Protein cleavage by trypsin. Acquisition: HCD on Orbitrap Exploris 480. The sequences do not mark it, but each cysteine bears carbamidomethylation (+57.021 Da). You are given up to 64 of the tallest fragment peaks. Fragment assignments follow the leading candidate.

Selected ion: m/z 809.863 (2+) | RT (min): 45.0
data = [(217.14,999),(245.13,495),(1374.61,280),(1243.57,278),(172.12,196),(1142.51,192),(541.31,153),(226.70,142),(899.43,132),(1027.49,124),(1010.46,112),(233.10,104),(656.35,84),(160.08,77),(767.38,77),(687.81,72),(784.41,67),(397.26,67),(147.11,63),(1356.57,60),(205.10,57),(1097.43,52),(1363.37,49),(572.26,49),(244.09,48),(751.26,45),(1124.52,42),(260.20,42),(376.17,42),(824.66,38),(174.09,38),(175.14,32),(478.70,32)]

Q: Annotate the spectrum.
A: 217.14 a2, 245.13 b2, 1374.61 y12, 1243.57 y11, 1142.51 y10, 541.31 y5, 899.43 y8, 1027.49 y9, 1010.46 y9-NH3, 233.10 int(MT), 656.35 y6, 767.38 y7-NH3, 687.81 y12^2, 784.41 y7, 397.26 y3, 147.11 y1, 205.10 int(MT-CO), 244.09 int(DQ), 1124.52 y10-H2O, 260.20 y2, 376.17 b3

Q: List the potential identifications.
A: MIMTDQDQDGSHIK [firm]